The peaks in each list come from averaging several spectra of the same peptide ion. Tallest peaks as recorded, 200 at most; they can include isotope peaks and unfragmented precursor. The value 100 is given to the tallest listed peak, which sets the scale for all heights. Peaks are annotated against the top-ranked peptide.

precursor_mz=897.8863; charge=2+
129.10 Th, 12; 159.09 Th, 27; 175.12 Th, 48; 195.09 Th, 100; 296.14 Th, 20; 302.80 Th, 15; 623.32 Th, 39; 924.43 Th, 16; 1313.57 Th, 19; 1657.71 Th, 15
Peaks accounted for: 175.12 = y1; 623.32 = y5; 924.43 = y7; 1313.57 = y10; 1657.71 = y13; 195.09 = b2; 296.14 = b3; 159.09 = imm W
Candidate peptides:
  HGTWC(cam)TQWDYVADR, probability 0.99
Modifications: carbamidomethylation on C5 | Calculated mass: 1793.7580 Da | Bond coverage: 7 of 13 | Organism: Escherichia coli

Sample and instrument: Sample: Escherichia coli. The fragments were produced by HCD.